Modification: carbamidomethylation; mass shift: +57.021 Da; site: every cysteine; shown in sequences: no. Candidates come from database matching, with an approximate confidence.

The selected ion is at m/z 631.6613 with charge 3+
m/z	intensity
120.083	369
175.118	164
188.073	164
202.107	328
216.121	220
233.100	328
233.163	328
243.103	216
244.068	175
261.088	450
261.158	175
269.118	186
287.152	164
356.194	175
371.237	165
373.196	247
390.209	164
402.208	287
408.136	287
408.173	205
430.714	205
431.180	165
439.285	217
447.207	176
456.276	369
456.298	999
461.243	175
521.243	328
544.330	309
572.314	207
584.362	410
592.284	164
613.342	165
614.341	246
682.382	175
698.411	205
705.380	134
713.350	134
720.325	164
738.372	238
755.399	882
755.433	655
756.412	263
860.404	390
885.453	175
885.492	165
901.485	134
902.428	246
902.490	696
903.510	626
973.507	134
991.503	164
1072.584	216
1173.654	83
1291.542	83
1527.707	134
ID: MEFIAQTGIFGNQPALR [0.99]
Formula: C85H133N23O24S; Monoisotopic mass: 1891.9615 Da; Matched intensity: 52%; Bond coverage: 12 of 16; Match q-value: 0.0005
Annotated peaks:
456.298	y4
902.490	y8
755.433	y7
261.088	b2
584.362	y5
860.404	b8-18
120.083	immonium F
233.100	a2
233.163	int. FI-28
521.243	b4
738.372	y7-17
439.285	y4-17
1072.584	y10
408.173	b3
698.411	y6
447.207	int. FGNQ
261.158	int. FI
461.243	int. EFIA
885.453	y8-17
175.118	y1
390.209	int. EFI
592.284	b5
720.325	b6
991.503	b9
973.507	b9-18
1173.654	y11

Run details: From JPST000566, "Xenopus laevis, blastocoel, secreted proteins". This sample is of Xenopus laevis origin. The protein sample was treated with trypsin for digestion.